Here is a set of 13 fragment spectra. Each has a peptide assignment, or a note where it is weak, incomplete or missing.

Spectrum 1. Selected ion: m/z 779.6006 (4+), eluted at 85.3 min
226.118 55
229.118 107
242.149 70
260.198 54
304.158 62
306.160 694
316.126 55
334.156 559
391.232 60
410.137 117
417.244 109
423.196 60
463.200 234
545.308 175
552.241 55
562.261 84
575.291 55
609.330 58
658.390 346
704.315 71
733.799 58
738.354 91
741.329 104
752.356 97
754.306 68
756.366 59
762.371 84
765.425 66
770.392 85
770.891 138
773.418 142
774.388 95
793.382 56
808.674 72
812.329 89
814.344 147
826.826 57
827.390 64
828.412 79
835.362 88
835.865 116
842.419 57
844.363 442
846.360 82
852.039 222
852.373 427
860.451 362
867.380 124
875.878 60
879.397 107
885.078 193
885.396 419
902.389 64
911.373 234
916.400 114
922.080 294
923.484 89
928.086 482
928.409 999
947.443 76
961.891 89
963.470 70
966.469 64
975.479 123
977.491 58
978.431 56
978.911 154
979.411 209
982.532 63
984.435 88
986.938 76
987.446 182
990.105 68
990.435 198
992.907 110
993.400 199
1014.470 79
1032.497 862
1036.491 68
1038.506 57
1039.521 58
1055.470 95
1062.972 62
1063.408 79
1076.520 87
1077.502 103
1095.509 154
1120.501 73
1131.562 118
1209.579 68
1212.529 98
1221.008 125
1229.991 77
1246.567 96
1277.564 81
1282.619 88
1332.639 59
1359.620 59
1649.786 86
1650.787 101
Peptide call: FWEVISDEHGIDPSGNYVGDSDLQLER + a potassium ion in place of a proton (+37.956 Da) (site open)
Estimated probability: 90%
Could also be: none
Species: Homo sapiens | Neutral mass: 3114.373 Da
Interpreted peaks: [(229.118, "int. EV"), (242.149, "int. LQ"), (304.158, "y2+"), (306.160, "a2+"), (334.156, "b2+"), (417.244, "y3+"), (463.200, "b3+"), (545.308, "y4+"), (562.261, "b4+"), (658.390, "y5+"), (733.799, "b12++"), (762.371, "b6+"), (773.418, "y6+"), (814.344, "y22+++"), (852.039, "y23+++"), (852.373, "y23+++ iso1"), (860.451, "y7+"), (885.078, "y24+++"), (902.389, "b16-H2O++"), (911.373, "b16++"), (928.086, "y25+++"), (975.479, "y8+"), (978.431, "y18-NH3++"), (986.938, "y18++"), (990.105, "y26+++"), (990.435, "y26+++ iso1"), (992.907, "b17++"), (993.400, "b17++ iso1"), (1014.470, "y9-H2O+"), (1032.497, "y9+"), (1055.470, "y19++"), (1131.562, "y10+"), (1221.008, "y22++"), (1277.564, "y23++"), (1649.786, "y15+"), (1650.787, "y15+ iso1")]

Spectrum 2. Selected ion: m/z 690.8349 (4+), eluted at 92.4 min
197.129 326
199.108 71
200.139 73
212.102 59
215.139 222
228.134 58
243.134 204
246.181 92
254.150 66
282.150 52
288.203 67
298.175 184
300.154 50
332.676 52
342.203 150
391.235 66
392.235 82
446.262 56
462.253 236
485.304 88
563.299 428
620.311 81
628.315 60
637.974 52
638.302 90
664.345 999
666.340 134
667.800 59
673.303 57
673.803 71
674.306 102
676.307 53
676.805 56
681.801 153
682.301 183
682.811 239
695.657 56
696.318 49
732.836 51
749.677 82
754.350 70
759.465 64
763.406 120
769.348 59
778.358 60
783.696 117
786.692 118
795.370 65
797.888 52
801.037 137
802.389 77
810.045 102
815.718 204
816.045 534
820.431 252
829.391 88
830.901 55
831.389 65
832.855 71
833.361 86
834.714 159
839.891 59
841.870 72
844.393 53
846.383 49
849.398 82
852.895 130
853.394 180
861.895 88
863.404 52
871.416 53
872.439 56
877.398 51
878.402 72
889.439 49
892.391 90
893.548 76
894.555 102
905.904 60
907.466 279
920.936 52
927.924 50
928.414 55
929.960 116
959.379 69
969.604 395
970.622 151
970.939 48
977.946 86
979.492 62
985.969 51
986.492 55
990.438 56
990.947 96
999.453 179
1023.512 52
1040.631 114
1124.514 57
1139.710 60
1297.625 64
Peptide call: LTTPTYGDLNHLVSATMSGVTTC(+71.04)LR with a potassium ion in place of a proton (+37.956 Da); the site is not settled
Estimated probability: 90%
Could also be: none
Neutral mass: 2759.310 Da
Interpreted peaks: [(197.129, "b2-H2O+"), (199.108, "int. TP"), (200.139, "int. LN-CO"), (215.139, "b2+"), (228.134, "int. LN"), (282.150, "y4++"), (288.203, "y2+"), (298.175, "b3-H2O+"), (300.154, "int. TTP"), (332.676, "y5++"), (462.253, "y3+"), (563.299, "y4+"), (664.345, "y5+"), (673.803, "b12-H2O++"), (674.306, "b12-NH3++"), (676.307, "y18+++"), (682.811, "b12++"), (749.677, "y20+++"), (763.406, "y6+"), (802.389, "b15-H2O++"), (815.718, "y22+++"), (816.045, "y22+++ iso1"), (820.431, "y7+"), (849.398, "y23+++"), (852.895, "b16-H2O++"), (853.394, "b16-NH3++"), (861.895, "b16++"), (872.439, "y16-NH3++"), (889.439, "y8-H2O+"), (907.466, "y8+"), (970.939, "b18++"), (990.438, "b19-H2O++"), (990.947, "b19-NH3++"), (999.453, "b19++"), (1297.625, "y12+")]

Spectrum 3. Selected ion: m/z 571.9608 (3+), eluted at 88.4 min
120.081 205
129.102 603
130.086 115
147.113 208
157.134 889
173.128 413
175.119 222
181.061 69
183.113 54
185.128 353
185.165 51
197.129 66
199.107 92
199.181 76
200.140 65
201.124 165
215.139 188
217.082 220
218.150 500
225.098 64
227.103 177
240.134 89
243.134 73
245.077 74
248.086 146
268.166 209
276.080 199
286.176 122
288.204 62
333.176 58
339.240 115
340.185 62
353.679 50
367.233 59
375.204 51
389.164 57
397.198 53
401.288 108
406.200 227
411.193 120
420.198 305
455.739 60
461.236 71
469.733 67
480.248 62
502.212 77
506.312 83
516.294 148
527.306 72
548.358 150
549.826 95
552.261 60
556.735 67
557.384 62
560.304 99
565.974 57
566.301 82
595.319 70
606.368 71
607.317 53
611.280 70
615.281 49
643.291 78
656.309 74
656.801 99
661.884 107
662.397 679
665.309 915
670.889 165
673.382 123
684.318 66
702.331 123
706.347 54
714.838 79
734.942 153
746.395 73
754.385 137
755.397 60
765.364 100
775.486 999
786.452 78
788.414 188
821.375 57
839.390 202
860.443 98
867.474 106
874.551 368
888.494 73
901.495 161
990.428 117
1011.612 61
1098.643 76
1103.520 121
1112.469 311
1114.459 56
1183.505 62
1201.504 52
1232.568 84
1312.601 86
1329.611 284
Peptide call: unidentified
Neutral mass: 1712.861 Da

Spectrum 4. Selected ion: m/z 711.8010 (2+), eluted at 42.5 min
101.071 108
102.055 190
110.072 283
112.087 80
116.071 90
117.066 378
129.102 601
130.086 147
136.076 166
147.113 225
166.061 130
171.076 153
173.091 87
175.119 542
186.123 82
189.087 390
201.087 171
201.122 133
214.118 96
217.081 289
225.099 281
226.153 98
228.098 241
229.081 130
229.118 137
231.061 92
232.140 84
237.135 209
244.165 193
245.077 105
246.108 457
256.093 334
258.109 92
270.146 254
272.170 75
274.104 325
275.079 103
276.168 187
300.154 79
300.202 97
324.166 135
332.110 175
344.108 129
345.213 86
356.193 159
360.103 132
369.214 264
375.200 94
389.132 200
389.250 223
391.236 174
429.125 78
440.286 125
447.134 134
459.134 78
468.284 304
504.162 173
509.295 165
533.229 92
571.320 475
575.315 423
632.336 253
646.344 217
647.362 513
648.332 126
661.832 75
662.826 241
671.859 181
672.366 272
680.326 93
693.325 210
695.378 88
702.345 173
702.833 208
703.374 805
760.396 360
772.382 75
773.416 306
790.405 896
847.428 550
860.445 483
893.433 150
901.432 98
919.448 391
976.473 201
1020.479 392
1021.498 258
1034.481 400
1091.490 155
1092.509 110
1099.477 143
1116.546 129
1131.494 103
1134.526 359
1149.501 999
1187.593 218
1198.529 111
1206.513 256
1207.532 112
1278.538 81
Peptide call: (+57.02)-SEDDESGAGELTR
Estimated probability: 70%
Could also be: none
Neutral mass: 1421.587 Da
Interpreted peaks: [(102.055, "immonium E"), (112.087, "immonium R-NH3"), (117.066, "a1+"), (175.119, "y1+"), (246.108, "a2+"), (256.093, "b2-H2O+"), (258.109, "int. AGE"), (274.104, "b2+"), (276.168, "y2+"), (300.154, "int. GEL"), (332.110, "int. DES"), (360.103, "int. EDD"), (389.132, "b3+"), (389.250, "y3+"), (447.134, "int. DDES"), (504.162, "b4+"), (575.315, "y5+"), (646.344, "y6+"), (703.374, "y7+"), (790.405, "y8+"), (901.432, "y9-H2O+"), (919.448, "y9+"), (1034.481, "y10+"), (1131.494, "y11-H2O+"), (1149.501, "y11+"), (1278.538, "y12+")]

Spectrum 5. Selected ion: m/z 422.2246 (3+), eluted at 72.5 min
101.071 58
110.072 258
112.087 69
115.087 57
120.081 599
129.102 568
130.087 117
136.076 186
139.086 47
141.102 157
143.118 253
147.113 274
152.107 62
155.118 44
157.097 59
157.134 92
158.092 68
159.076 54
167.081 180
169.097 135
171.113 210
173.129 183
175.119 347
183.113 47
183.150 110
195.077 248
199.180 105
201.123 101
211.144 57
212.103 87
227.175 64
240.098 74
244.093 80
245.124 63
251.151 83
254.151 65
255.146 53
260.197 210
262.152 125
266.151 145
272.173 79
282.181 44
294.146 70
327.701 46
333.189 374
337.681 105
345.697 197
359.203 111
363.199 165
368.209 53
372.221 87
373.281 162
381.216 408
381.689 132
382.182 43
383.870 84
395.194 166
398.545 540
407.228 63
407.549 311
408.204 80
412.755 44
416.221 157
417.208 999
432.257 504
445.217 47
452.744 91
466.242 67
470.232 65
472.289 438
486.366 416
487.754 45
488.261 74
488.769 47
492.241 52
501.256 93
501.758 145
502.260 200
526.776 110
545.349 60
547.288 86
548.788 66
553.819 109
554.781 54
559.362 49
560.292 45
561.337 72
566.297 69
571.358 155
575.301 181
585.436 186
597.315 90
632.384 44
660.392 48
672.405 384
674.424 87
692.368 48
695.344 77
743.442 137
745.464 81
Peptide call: APILIATDVASR plus a calcium ion in place of two protons (+37.947 Da), site not determined
Estimated probability: 40%
Could also be: none
Neutral mass: 1263.652 Da
Interpreted peaks: [(112.087, "immonium R-NH3"), (141.102, "a2+"), (158.092, "y1-NH3+"), (169.097, "b2+"), (175.119, "y1+"), (245.124, "y2-NH3+"), (262.152, "y2+"), (282.181, "b3+"), (333.189, "y3+"), (398.545, "y11+++"), (416.221, "precursor-H2O+++"), (432.257, "y4+"), (492.241, "y9++"), (548.788, "y10++"), (597.315, "y11++")]

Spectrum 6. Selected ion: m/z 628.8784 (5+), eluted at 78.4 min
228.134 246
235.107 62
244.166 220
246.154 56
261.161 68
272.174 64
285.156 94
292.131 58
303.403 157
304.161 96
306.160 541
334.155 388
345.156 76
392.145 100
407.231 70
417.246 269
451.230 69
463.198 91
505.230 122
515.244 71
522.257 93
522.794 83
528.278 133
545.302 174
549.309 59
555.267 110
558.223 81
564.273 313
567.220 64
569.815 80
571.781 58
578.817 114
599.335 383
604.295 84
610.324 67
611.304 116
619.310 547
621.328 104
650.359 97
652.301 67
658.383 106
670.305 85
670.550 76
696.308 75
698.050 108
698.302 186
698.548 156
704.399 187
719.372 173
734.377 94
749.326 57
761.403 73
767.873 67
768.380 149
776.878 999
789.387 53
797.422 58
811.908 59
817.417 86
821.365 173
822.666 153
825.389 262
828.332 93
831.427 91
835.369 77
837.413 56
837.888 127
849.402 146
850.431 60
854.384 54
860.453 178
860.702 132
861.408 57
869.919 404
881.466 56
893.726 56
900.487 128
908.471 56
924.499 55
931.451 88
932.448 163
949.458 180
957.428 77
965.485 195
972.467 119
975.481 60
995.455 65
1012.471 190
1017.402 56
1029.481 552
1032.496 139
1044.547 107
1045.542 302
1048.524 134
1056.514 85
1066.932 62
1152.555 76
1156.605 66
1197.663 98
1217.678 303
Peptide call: FWEVISDEHGIDPTGSYHGDSDLQLER with a calcium ion in place of two protons (+37.947 Da); the site is not settled
Estimated probability: 40%
Could also be: none
Neutral mass: 3139.356 Da
Interpreted peaks: [(304.161, "y2+"), (306.160, "a2+"), (334.155, "b2+"), (417.246, "y3+"), (463.198, "b3+"), (528.278, "y4-NH3+"), (545.302, "y4+"), (658.383, "y5+"), (822.666, "y22+++"), (828.332, "b22+++"), (837.888, "y15++"), (860.453, "y7+"), (975.481, "y8+"), (1032.496, "y9+")]

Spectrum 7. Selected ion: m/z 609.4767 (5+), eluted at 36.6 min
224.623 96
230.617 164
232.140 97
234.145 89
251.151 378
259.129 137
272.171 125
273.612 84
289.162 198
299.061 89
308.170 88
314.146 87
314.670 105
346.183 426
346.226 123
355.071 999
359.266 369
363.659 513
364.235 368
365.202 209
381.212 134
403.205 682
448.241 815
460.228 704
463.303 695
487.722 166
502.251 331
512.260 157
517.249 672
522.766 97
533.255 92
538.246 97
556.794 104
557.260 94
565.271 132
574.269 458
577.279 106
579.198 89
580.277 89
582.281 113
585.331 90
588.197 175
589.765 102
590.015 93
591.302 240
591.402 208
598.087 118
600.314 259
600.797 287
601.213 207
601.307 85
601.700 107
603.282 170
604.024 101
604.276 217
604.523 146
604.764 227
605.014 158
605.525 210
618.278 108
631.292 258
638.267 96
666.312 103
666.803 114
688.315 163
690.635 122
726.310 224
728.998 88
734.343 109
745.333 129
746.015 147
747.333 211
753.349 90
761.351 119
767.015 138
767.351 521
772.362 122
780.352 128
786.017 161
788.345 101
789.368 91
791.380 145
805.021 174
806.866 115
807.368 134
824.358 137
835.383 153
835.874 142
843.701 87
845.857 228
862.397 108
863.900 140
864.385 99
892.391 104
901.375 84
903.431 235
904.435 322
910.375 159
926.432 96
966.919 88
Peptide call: RAHT(+79.97)PTPGIYM(+15.99)GRPTHSGGGGGGGGGGGGGGGGR
Estimated probability: 85%
Could also be: none
Chemical formula: C119H188N47O44PS | Matched intensity: 37% | Species: Homo sapiens | Neutral mass: 3042.347 Da
Interpreted peaks: [(224.623, "b4-H3PO4++"), (230.617, "y6++"), (232.140, "y2+"), (259.129, "y7++"), (273.612, "b4++"), (289.162, "y3+"), (346.183, "y4+"), (363.659, "b6-H2O++"), (365.202, "b3+"), (403.205, "y5+"), (448.241, "b4-H3PO4+"), (460.228, "y6+"), (517.249, "y7+"), (574.269, "y8+"), (631.292, "y9+"), (688.315, "y10+"), (726.310, "b6-H2O+"), (728.998, "b21+++"), (745.333, "y11+"), (767.015, "b23+++"), (767.351, "y28+++"), (786.017, "b24+++"), (805.021, "b25+++"), (807.368, "b14-H2O++"), (926.432, "b16-H2O++")]

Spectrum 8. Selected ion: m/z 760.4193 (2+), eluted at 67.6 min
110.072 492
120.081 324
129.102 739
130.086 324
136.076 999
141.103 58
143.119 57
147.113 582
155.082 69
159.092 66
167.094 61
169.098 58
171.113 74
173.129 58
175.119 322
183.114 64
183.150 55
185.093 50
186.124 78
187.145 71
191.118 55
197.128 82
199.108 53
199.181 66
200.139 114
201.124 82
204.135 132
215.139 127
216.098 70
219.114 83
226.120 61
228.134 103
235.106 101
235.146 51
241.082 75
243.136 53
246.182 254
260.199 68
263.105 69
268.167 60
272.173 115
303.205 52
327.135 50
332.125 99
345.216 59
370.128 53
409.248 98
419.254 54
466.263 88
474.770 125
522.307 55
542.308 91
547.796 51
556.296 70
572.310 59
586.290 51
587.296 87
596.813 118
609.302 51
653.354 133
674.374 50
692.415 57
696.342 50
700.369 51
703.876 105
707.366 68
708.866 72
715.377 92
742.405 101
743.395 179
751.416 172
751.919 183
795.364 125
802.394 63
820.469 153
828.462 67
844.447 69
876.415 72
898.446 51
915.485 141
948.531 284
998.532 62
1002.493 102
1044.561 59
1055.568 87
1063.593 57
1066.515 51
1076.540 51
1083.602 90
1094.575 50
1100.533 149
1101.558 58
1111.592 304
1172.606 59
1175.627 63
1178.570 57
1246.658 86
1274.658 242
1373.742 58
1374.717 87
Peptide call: not identified
Neutral mass: 1518.824 Da

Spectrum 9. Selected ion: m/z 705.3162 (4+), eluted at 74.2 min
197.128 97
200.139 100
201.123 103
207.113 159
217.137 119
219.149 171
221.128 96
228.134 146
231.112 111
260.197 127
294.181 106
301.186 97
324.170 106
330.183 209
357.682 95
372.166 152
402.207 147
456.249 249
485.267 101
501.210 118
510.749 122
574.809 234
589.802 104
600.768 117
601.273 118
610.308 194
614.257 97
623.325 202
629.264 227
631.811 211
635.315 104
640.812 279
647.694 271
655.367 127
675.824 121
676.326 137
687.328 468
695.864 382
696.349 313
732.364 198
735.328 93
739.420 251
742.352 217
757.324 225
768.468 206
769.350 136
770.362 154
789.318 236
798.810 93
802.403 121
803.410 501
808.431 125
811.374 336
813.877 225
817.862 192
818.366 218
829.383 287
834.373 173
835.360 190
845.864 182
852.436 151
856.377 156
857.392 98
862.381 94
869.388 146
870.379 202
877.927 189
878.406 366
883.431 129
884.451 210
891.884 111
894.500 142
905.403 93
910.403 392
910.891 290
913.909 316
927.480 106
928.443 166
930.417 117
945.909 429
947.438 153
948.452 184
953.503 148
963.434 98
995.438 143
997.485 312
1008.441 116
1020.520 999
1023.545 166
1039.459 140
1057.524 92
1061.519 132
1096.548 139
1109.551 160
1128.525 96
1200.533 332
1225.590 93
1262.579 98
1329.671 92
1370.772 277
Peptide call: none found
Neutral mass: 2817.236 Da

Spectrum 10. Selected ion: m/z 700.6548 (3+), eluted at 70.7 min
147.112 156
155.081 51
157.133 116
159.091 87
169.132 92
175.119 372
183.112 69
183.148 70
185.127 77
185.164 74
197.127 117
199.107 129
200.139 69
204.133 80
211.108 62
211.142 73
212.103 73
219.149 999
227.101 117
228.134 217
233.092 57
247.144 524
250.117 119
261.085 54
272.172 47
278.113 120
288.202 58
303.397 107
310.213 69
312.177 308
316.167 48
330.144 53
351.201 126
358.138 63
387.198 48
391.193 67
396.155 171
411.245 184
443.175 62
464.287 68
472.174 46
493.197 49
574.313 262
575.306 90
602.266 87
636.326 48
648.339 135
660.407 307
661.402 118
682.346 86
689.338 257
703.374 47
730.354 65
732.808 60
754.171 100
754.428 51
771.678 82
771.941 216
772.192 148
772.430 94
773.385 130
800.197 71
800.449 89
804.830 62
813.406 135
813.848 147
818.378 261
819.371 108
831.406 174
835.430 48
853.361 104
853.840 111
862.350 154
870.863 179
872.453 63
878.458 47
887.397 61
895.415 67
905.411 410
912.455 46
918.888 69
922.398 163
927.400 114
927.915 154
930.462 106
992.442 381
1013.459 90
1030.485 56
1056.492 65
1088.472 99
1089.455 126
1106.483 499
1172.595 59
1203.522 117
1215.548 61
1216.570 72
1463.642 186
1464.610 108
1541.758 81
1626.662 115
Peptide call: FVINYD(-18.01)YPNSSEDYVHR
Estimated probability: 85%
Could also be: none
Chemical formula: C96H130N24O30 | Matched intensity: 52% | Species: Homo sapiens | Neutral mass: 2098.943 Da
Interpreted peaks: [(175.119, "y1+"), (200.139, "int. IN-CO"), (212.103, "int. PN"), (219.149, "a2+"), (228.134, "int. IN"), (233.092, "int. YD(-18.01)-CO"), (247.144, "b2+"), (250.117, "int. NY-CO"), (261.085, "int. YD(-18.01)"), (278.113, "int. NY"), (312.177, "y2+"), (358.138, "int. D(-18.01)YP"), (411.245, "y3+"), (574.313, "y4+"), (602.266, "y10++"), (689.338, "y5+"), (804.830, "y13-H2O++"), (813.848, "y13++"), (818.378, "y6+"), (862.350, "y14-NH3++"), (870.863, "y14++"), (887.397, "y7-H2O+"), (905.411, "y7+"), (918.888, "y15-NH3++"), (927.400, "y15++"), (992.442, "y8+"), (1088.472, "y9-H2O+"), (1089.455, "y9-NH3+"), (1106.483, "y9+"), (1203.522, "y10+"), (1463.642, "y12+"), (1626.662, "y13+")]

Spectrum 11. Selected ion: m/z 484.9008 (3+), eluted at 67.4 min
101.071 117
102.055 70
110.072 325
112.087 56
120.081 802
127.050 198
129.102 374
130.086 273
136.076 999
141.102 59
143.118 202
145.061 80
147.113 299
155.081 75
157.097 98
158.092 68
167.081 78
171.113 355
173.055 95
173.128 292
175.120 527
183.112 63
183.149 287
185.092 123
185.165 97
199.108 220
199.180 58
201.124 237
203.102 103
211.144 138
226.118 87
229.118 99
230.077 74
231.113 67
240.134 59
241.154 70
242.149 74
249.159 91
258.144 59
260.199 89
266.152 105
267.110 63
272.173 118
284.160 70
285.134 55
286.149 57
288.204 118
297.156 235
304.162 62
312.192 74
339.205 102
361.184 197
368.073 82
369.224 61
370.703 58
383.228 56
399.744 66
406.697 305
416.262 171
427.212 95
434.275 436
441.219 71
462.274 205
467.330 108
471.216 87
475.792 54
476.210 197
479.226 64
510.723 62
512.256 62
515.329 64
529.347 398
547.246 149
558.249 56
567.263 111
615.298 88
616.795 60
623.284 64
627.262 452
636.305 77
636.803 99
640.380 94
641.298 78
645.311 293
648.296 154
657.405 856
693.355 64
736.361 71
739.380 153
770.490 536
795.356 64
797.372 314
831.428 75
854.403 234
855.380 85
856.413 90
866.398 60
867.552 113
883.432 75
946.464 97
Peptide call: YGVIILDEAHER + a calcium ion in place of two protons (+37.947 Da) (site open)
Estimated probability: 75%
Could also be: none
Neutral mass: 1451.681 Da
Interpreted peaks: [(102.055, "immonium E"), (110.072, "immonium H"), (112.087, "immonium R-NH3"), (136.076, "immonium Y"), (158.092, "y1-NH3+"), (175.120, "y1+"), (286.149, "y2-H2O+"), (304.162, "y2+"), (441.219, "y3+"), (479.226, "precursor-NH3+++"), (510.723, "y8++"), (512.256, "y4+"), (567.263, "y9++"), (616.795, "y10++"), (623.284, "y5-H2O+"), (636.305, "y11-H2O++"), (636.803, "y11-NH3++"), (641.298, "y5+"), (645.311, "y11++")]

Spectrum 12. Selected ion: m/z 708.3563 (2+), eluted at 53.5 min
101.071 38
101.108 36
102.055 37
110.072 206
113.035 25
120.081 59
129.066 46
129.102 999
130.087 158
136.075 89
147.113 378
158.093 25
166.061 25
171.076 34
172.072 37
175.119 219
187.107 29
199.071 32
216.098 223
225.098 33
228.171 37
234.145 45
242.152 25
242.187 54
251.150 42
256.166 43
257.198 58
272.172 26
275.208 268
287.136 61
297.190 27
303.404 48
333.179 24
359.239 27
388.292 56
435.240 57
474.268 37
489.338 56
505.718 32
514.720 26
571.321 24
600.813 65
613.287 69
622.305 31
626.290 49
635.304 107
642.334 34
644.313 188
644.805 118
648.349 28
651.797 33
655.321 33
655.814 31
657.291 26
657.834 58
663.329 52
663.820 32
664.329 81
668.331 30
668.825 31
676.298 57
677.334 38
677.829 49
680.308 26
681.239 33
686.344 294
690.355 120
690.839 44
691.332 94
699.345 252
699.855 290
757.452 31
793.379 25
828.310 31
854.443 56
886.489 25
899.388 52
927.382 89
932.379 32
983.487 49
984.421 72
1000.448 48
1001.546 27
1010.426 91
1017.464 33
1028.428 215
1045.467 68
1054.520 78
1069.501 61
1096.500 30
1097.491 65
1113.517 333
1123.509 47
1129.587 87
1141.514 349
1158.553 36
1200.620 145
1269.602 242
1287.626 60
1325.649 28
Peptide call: TNAENEFVTIKK with a sodium ion in place of a proton (+21.982 Da) (unlocalised)
Estimated probability: 90%
Could also be: none
Species: Homo sapiens | Neutral mass: 1414.698 Da
Interpreted peaks: [(101.108, "immonium K"), (102.055, "immonium E"), (120.081, "immonium F"), (129.102, "y1-H2O+"), (130.087, "y1-NH3+"), (147.113, "y1+"), (199.071, "b2-NH3+"), (216.098, "b2+"), (242.187, "int. IK"), (257.198, "y2-H2O+"), (275.208, "y2+"), (287.136, "b3+"), (359.239, "y6-H2O++"), (388.292, "y3+"), (435.240, "y7-NH3++"), (489.338, "y4+"), (600.813, "y10++"), (635.304, "b11++"), (657.834, "y11++"), (681.239, "b6+"), (699.345, "precursor-H2O++"), (699.855, "precursor-NH3++"), (828.310, "b7+"), (886.489, "y7+"), (899.388, "a8+"), (927.382, "b8+"), (1010.426, "b9-H2O+"), (1028.428, "b9+"), (1113.517, "a10+"), (1123.509, "b10-H2O+"), (1129.587, "y9+"), (1141.514, "b10+"), (1200.620, "y10+"), (1269.602, "b11+")]

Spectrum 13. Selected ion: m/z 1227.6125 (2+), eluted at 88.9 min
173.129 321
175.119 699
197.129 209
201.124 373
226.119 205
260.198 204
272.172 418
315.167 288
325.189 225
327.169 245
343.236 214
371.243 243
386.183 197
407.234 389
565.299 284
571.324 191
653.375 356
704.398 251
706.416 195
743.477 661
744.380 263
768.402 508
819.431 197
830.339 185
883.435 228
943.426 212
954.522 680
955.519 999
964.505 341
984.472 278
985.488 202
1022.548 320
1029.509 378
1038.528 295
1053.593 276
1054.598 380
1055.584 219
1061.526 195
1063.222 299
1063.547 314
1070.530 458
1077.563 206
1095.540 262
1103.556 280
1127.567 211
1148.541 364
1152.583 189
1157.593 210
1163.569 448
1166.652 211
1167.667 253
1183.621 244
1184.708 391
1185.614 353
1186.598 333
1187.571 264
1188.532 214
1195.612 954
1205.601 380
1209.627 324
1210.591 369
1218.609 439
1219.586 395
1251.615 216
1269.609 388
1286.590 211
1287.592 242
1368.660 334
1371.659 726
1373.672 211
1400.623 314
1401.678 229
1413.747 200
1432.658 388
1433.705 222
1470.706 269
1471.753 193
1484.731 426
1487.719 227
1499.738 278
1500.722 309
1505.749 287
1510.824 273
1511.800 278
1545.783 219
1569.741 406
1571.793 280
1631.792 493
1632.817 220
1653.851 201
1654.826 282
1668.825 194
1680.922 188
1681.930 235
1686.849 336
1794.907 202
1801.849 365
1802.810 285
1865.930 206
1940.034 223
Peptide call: SINPLGGFVHYGEVTN(+0.98)DFVM(+15.99)LK
Estimated probability: 99%
Could also be: none
Chemical formula: C112H168N26O34S | Matched intensity: 35% | Species: Homo sapiens | Neutral mass: 2453.210 Da
Interpreted peaks: [(173.129, "a2+"), (201.124, "b2+"), (260.198, "y2+"), (315.167, "b3+"), (325.189, "int. INP"), (343.236, "y3-CH4SO+"), (407.234, "y3+"), (565.299, "b6-NH3+"), (571.324, "int. PLGGFV"), (653.375, "y5+"), (704.398, "y6-CH4SO+"), (768.402, "y6+"), (819.431, "y7-CH4SO+"), (883.435, "y7+"), (984.472, "y8+"), (1022.548, "b10+"), (1038.528, "y19-CH4SO++"), (1061.526, "y19-H2O++"), (1070.530, "y19++"), (1127.567, "y20++"), (1185.614, "b11+"), (1195.612, "precursor-CH4SO++"), (1218.609, "precursor-H2O++"), (1251.615, "y11-H2O+"), (1269.609, "y11+"), (1371.659, "b13+"), (1432.658, "y12+"), (1569.741, "y13+"), (1571.793, "b15+"), (1668.825, "y14+"), (1686.849, "b16+"), (1801.849, "b17+")]

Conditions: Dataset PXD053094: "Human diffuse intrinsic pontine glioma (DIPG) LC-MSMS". The sample was taken from Homo sapiens. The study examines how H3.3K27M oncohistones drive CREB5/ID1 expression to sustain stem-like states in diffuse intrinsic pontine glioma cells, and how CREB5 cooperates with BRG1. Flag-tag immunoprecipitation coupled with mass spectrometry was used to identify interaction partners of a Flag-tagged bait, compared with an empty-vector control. Recorded for this sample: material: anti-Flag immunoprecipitate from whole-cell lysate; extract: Flag affinity pull-down, SDS-PAGE gel bands. Digestion protease: trypsin. Mass spectrometer Q Exactive HF, fragmentation HCD.